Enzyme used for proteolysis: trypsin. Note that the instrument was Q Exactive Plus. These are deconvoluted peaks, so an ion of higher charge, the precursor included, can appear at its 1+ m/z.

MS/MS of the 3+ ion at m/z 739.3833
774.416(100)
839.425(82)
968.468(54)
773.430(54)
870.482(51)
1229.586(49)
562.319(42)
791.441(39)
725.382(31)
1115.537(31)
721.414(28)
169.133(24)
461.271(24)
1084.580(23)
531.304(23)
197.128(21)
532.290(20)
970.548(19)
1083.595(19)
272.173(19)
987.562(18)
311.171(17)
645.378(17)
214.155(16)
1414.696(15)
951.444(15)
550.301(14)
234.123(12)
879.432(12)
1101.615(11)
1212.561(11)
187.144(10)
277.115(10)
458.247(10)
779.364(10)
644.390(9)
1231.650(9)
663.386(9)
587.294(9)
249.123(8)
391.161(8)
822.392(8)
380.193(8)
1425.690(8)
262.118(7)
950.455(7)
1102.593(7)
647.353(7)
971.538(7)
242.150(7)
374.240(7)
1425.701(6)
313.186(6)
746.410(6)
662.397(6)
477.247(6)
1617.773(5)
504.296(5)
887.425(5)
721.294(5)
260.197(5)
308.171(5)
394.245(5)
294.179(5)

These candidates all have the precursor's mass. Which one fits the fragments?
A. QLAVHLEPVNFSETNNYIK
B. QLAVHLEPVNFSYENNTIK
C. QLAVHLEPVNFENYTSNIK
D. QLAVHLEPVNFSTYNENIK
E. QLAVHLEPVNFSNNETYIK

Choice C, QLAVHLEPVNFENYTSNIK.

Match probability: 0.99
Peak labels: 774.416 -> b7-NH3 | 839.425 -> y7 | 968.468 -> y8 | 773.430 -> b7-H2O | 870.482 -> b8-H2O | 1229.586 -> y10 | 562.319 -> y5 | 791.441 -> b7 | 725.382 -> y6 | 1115.537 -> y9 | 169.133 -> internal PV-CO | 461.271 -> y4 | 1084.580 -> b10-NH3 | 531.304 -> b5-H2O | 197.128 -> internal PV | 532.290 -> b5-NH3 | 1083.595 -> b10-H2O | 987.562 -> b9 | 311.171 -> internal PVN | 645.378 -> b6-NH3 | 214.155 -> a2 | 951.444 -> y8-NH3 | 234.123 -> internal NF-CO | 1212.561 -> y10-NH3 | 644.390 -> b6-H2O | 1231.650 -> b11-NH3 | 391.161 -> internal NFE | 822.392 -> y7-NH3 | 380.193 -> internal HLE | 262.118 -> internal NF | 950.455 -> y8-H2O | 242.150 -> b2 | 374.240 -> y3 | 1425.701 -> y12 | 313.186 -> b3 | 662.397 -> b6 | 477.247 -> internal HLEP | 260.197 -> y2 | 308.171 -> internal AVH | 394.245 -> b4-H2O